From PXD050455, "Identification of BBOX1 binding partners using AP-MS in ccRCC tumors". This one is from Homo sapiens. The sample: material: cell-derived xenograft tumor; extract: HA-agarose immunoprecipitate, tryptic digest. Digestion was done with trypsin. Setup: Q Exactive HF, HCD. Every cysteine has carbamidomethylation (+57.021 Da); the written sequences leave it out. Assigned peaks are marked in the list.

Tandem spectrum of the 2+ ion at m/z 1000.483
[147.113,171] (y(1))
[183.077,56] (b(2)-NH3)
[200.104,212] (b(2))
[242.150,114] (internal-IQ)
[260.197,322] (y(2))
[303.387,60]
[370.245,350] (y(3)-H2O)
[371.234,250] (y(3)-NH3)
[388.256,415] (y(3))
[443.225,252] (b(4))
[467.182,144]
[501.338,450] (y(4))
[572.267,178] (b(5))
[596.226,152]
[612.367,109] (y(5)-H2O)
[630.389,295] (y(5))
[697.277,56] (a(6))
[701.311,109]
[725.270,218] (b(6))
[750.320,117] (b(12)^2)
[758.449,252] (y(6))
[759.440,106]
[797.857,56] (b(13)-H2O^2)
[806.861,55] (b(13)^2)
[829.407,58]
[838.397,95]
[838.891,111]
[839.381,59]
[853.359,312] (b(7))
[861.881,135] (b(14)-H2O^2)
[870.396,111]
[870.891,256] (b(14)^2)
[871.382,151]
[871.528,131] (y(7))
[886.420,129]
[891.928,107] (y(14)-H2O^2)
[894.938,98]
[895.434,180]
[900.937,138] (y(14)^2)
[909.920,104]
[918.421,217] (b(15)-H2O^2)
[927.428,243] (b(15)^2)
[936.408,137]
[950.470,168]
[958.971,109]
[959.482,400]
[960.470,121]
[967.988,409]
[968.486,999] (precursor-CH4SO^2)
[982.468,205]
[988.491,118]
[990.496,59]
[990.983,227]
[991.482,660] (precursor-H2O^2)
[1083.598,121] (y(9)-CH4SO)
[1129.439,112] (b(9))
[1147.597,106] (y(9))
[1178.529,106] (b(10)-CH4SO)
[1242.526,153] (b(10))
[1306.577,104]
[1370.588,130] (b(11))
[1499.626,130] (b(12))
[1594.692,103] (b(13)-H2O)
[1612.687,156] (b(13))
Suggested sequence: AQKDEEKM(+15.99)EIQEIQLK, carrying an aluminium ion in place of three protons (+23.958 Da) at an undetermined site [0.90]
Protein's organism: Homo sapiens